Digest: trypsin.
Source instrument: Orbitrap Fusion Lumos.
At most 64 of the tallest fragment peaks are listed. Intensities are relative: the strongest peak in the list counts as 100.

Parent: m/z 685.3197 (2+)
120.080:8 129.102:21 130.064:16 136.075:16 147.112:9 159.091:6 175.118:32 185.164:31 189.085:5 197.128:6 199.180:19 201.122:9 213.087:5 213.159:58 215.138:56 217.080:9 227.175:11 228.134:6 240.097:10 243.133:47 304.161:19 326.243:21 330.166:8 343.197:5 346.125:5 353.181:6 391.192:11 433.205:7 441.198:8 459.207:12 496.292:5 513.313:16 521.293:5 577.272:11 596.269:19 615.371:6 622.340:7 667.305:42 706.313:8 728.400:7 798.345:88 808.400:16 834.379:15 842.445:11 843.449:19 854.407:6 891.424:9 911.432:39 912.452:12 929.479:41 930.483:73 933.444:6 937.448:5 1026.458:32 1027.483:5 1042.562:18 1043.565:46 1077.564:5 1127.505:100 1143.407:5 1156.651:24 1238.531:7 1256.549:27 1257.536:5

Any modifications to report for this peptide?
None.

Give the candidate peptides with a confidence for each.
* IETDIMAYEER [99%]

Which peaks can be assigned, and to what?
m/z 175.118: y1 +R
m/z 304.161: y2 +E
m/z 433.205: y3 +E
m/z 596.269: y4 +Y
m/z 667.305: y5 +A
m/z 798.345: y6 +M
m/z 911.432: y7 +I
m/z 1026.458: y8 +D
m/z 1127.505: y9 +T
m/z 1256.549: y10 +E
m/z 243.133: b2 +IE
m/z 459.207: b4 +TD
m/z 937.448: b8
m/z 1238.531: y10-H2O
m/z 441.198: b4-H2O
m/z 215.138: a2
m/z 189.085: TD-CO internal
m/z 217.080: TD internal
m/z 330.166: TDI internal
m/z 346.125: ETD internal
m/z 136.075: imm(Y)

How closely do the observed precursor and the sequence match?
We calculate m/z 685.3188, so the error is +1.3 ppm.

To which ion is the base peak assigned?
m/z 1127.505 = y9; the last 9 residues (TDIMAYEER), charge 1+.

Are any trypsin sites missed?
Zero missed sites.

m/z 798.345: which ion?
m/z 798.345 is identified as y6, representing the last 6 residues (MAYEER), charge 1+.